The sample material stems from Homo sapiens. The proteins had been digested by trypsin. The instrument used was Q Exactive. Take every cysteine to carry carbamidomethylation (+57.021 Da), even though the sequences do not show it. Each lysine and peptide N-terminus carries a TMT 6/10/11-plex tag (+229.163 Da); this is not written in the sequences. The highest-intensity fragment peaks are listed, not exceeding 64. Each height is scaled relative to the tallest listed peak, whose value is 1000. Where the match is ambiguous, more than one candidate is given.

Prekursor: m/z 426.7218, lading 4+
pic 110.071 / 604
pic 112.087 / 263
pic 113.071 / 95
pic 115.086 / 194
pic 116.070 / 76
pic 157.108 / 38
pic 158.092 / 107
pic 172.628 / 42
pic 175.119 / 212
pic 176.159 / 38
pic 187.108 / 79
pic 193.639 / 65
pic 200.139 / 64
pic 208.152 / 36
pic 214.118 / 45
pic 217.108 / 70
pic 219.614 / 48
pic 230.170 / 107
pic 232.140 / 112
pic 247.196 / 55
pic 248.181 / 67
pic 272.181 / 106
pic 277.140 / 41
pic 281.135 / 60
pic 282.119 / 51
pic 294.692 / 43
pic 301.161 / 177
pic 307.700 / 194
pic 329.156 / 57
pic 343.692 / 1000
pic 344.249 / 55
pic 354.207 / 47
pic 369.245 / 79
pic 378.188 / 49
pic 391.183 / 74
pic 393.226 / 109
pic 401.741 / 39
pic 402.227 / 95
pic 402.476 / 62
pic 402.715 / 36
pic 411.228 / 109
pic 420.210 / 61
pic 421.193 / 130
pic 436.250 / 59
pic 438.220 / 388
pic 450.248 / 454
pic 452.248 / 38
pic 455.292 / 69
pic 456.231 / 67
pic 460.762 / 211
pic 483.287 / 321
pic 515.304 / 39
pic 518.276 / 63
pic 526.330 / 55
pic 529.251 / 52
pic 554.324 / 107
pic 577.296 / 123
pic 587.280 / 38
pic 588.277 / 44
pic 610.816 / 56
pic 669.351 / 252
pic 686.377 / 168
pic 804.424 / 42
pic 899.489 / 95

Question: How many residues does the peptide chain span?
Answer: Number of residues: 13.

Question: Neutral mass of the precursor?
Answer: The neutral mass is 1702.858 Da, from (m/z − 1.00728) × 4.

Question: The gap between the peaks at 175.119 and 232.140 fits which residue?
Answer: Peak-to-peak difference 57.021; matches glycine (G), residue mass 57.021.

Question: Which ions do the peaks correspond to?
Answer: [(175.119, "y1"), (232.140, "y2"), (193.639, "b1^2"), (686.377, "b5"), (343.692, "b5^2"), (393.226, "b6^2"), (899.489, "b7"), (450.248, "b7^2"), (157.108, "y1-H2O"), (158.092, "y1-NH3"), (301.161, "y3-H3PO4"), (438.220, "y4-H3PO4"), (219.614, "y4-H3PO4^2"), (354.207, "y6-H3PO4^2"), (411.228, "y7-H3PO4^2"), (460.762, "y8-H3PO4^2"), (518.276, "y9-H3PO4^2"), (610.816, "y12-H3PO4^2"), (483.287, "b3-NH3"), (554.324, "b4-NH3"), (669.351, "b5-NH3"), (402.227, "precursor-H3PO4^4"), (214.118, "int(VN)"), (110.071, "imm. H"), (112.087, "imm. R-NH3"), (230.170, "cleaved tag"), (402.476, "precursor-H3PO4^4 13C")]

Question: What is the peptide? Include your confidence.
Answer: RGGADVNIRHS[Phospho]GR (confident)